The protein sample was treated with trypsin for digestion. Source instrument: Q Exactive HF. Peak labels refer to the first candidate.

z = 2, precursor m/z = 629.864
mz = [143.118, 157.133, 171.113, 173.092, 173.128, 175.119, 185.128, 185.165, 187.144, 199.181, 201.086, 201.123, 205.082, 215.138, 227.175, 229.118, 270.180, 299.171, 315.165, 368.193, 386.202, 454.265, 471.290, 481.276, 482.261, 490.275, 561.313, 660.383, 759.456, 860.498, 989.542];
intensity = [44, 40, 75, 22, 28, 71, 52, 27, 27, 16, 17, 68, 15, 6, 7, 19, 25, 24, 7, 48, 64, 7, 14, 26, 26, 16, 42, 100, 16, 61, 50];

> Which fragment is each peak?
175.119 y1, 490.275 y4, 561.313 y5, 660.383 y6, 759.456 y7, 860.498 y8, 989.542 y9, 171.113 b2, 270.180 b3, 482.261 b5-H2O, 143.118 a2, 173.128 internal TV-CO, 201.123 internal TV, 229.118 internal VE

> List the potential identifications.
{"VAVETVVAPFAR": 0.99}

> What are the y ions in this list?
y1, y4, y5, y6, y7, y8 and y9.

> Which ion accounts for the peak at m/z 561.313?
The ion y5 gives the peak at m/z 561.313; it corresponds to the last 5 residues (APFAR), charge 1+.

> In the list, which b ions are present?
b2 and b3.

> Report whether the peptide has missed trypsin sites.
Zero missed sites.